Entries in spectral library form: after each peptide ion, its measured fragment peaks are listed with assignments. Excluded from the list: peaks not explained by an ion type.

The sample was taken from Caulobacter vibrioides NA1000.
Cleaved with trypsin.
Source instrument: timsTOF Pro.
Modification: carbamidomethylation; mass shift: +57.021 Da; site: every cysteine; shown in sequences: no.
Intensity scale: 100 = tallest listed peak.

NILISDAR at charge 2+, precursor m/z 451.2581
[200.138, 2] = a2,[228.132, 3] = b2,[246.154, 11] = y2,[323.206, 1] = b3-H2O,[341.216, 4] = b3,
[344.154, 1] = y3-NH3,[361.179, 2] = y3,[431.187, 4] = y4-NH3,[448.213, 18] = y4,[544.270, 1] = y5-NH3,
[561.298, 44] = y5,[656.360, 3] = b6,[674.382, 100] = y6,[787.469, 1] = y7
Probability correct: 99%

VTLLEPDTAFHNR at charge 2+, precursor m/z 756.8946
[289.160, 16] = y2,[296.193, 12] = b3-H2O,[399.293, 10] = a4,[426.220, 18] = y3,[427.287, 62] = b4,
[534.748, 17] = y9-H2O 2+,[556.325, 34] = b5,[656.846, 13] = y11 2+,[869.471, 5] = b8,[957.452, 100] = y8,
[1086.484, 10] = y9
Probability correct: 99%